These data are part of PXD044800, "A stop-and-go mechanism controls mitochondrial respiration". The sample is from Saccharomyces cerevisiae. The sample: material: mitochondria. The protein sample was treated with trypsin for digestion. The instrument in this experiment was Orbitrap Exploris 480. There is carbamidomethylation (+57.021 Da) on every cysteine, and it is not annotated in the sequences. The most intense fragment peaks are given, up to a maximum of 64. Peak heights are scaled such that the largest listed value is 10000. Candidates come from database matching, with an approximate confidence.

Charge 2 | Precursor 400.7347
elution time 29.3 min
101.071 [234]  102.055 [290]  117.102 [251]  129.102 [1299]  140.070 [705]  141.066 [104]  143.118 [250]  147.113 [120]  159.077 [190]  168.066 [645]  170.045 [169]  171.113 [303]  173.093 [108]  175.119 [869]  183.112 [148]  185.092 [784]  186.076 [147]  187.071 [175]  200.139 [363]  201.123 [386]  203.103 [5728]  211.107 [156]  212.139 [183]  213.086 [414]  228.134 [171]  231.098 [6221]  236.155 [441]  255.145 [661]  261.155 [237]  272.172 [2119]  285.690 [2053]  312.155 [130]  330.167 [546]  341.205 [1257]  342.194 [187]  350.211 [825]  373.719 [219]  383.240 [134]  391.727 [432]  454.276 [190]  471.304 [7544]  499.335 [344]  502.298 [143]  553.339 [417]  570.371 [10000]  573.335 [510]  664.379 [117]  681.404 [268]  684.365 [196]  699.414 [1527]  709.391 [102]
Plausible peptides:
* TEVAKPR (prob. 0.98)
Bonds covered: 5 of 6
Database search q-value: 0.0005
Termini: one end was not made by the enzyme
Identified fragments:
101.071 [234](?)  102.055 [290](imm. E)  117.102 [251](?)  129.102 [1299](?)  140.070 [705](?)  141.066 [104](?)  143.118 [250](int(VA-28))  147.113 [120](?)  159.077 [190](?)  168.066 [645](?)  170.045 [169](?)  171.113 [303](int(VA))  173.093 [108](?)  175.119 [869](y1)  183.112 [148](?)  185.092 [784](?)  186.076 [147](?)  187.071 [175](?)  200.139 [363](int(AK))  201.123 [386](?)  203.103 [5728](a2)  211.107 [156](?)  212.139 [183](?)  213.086 [414](b2-18)  228.134 [171](?)  231.098 [6221](b2)  236.155 [441](y4^2)  255.145 [661](y2-17)  261.155 [237](?)  272.172 [2119](y2)  285.690 [2053](y5^2)  312.155 [130](b3-18)  330.167 [546](b3)  341.205 [1257](y6-18^2)  342.194 [187](?)  350.211 [825](y6^2)  373.719 [219](?)  383.240 [134](y3-17)  391.727 [432](p-18^2)  454.276 [190](y4-17)  471.304 [7544](y4)  499.335 [344](?)  502.298 [143](?)  553.339 [417](?)  570.371 [10000](y5)  573.335 [510](?)  664.379 [117](?)  681.404 [268](y6-18)  684.365 [196](?)  699.414 [1527](y6)  709.391 [102](?)